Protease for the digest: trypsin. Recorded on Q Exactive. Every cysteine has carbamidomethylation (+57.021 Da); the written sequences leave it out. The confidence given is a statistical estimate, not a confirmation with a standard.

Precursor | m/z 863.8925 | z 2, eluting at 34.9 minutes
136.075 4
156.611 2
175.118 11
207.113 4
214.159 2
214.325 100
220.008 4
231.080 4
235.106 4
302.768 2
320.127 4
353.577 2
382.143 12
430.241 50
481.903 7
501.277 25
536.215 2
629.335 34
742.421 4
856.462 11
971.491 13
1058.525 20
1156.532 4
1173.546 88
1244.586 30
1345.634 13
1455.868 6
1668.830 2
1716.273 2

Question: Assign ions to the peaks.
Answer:
ion	m/z
y1	175.118
y4	430.241
y5	501.277
y7	629.335
y8	742.421
y9	856.462
y10	971.491
y11	1058.525
y12	1173.546
y13	1244.586
y14	1345.634
b2	235.106
b3	382.143
y12-NH3	1156.532
b5-H2O	536.215
a2	207.113
int(AM[+15.9949]T)	320.127
Imm-Y	136.075

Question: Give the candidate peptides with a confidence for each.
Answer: YAM[+15.9949]TAN[+0.9840]SDNLGAAPSAR
P(correct): 99%
Not ruled out: none in contention